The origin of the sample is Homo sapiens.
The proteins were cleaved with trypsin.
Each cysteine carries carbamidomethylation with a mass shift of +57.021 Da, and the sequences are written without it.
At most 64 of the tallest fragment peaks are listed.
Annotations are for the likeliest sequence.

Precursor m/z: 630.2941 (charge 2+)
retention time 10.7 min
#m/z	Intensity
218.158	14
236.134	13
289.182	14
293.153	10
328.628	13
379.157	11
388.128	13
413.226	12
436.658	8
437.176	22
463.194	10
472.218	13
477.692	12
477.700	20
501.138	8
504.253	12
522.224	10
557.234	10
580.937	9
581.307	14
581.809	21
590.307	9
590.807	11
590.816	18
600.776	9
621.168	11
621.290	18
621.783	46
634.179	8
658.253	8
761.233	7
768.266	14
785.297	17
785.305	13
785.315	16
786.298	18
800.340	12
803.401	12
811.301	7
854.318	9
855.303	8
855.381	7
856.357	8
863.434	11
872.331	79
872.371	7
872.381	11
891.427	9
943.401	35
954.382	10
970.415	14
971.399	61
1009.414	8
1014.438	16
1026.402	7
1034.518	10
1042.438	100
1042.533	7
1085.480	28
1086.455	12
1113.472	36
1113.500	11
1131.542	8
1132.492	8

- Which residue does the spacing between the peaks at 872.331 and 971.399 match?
  A residue mass of 99.068, that of valine (V), matches the observed gap of 99.068.

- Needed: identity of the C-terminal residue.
  It is lysine (K).

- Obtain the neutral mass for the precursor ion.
  1258.574 Da [(m/z − 1.00728) × 2].

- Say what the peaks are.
  m/z 1042.438: b8
m/z 872.331: b6
m/z 971.399: b7
m/z 621.783: prec-NH3++
m/z 1113.472: b9
m/z 943.401: a7
m/z 1085.480: a9
m/z 621.290: prec-H2O++
m/z 785.297: b5
m/z 1014.438: a8
m/z 768.266: b5-NH3
m/z 581.307: prec-H3PO4++
m/z 1086.455: y9-NH3
m/z 413.226: b3
m/z 477.692: b7-NH3++
m/z 557.234: b9++
m/z 954.382: b7-NH3
m/z 854.318: b6-H2O
m/z 501.138: int(QY[Phospho]E)
m/z 855.303: b6-NH3

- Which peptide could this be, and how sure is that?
  RQQY[Phospho]ESVAAK, 99%

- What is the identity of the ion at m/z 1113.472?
  What appears at m/z 1113.472 is b9, namely the first 9 residues (RQQYESVAA), charge 1+.

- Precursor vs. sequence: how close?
  Taking 630.2926 as the calculated m/z, the error equals +2.3 ppm.

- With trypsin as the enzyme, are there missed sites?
  missed=1; after R1.